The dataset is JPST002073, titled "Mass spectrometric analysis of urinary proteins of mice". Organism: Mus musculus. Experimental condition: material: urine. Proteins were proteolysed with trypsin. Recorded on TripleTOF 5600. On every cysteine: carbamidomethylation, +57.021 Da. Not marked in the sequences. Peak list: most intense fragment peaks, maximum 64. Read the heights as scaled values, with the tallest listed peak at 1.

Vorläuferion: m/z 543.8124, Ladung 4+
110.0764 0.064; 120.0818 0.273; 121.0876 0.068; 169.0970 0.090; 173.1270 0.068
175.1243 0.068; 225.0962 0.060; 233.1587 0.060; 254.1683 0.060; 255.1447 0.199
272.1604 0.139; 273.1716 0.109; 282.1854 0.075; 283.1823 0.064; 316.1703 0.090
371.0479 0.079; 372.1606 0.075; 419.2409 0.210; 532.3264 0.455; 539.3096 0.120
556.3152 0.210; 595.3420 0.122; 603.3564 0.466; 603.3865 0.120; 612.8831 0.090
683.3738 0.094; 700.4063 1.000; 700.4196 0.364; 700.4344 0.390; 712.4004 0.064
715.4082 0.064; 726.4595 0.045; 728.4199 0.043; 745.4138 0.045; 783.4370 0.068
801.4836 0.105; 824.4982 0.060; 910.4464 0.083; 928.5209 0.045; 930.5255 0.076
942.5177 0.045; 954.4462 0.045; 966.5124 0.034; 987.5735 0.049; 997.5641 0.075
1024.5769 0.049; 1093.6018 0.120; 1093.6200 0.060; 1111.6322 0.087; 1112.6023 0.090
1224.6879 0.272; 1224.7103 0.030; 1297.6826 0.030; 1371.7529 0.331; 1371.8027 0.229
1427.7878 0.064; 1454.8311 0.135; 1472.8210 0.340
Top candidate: LKHSFVQSLALFTPALFPR (0.90)
Mass error: -2.3 ppm | Matched intensity: 48% | Bonds covered: 8 of 18 | Measured neutral mass: 2171.220 Da | Residues whose order the peaks leave open: L1-V6, Q7-A10, F17-R19
What each peak is:
110.0764 0.064 ?; 120.0818 0.273 imm(F); 121.0876 0.068 ?; 169.0970 0.090 int(PA); 173.1270 0.068 ?
175.1243 0.068 ?; 225.0962 0.060 int(HS); 233.1587 0.060 ?; 254.1683 0.060 ?; 255.1447 0.199 y_2-NH3
272.1604 0.139 int(SLA); 273.1716 0.109 ?; 282.1854 0.075 ?; 283.1823 0.064 ?; 316.1703 0.090 ?
371.0479 0.079 ?; 372.1606 0.075 ?; 419.2409 0.210 y_3; 532.3264 0.455 y_4; 539.3096 0.120 parent-H2O++++
556.3152 0.210 b_10++; 595.3420 0.122 b_5-H2O; 603.3564 0.466 y_5; 603.3865 0.120 ?; 612.8831 0.090 ?
683.3738 0.094 ?; 700.4063 1.000 ?; 700.4196 0.364 y_6; 700.4344 0.390 ?; 712.4004 0.064 b_6
715.4082 0.064 ?; 726.4595 0.045 ?; 728.4199 0.043 ?; 745.4138 0.045 ?; 783.4370 0.068 y_7-H2O
801.4836 0.105 ?; 824.4982 0.060 ?; 910.4464 0.083 ?; 928.5209 0.045 ?; 930.5255 0.076 y_8-H2O
942.5177 0.045 b_17-NH3++; 954.4462 0.045 ?; 966.5124 0.034 ?; 987.5735 0.049 ?; 997.5641 0.075 ?
1024.5769 0.049 ?; 1093.6018 0.120 ?; 1093.6200 0.060 b_10-H2O; 1111.6322 0.087 b_10; 1112.6023 0.090 ?
1224.6879 0.272 ?; 1224.7103 0.030 b_11; 1297.6826 0.030 ?; 1371.7529 0.331 ?; 1371.8027 0.229 b_12
1427.7878 0.064 ?; 1454.8311 0.135 b_13-H2O; 1472.8210 0.340 b_13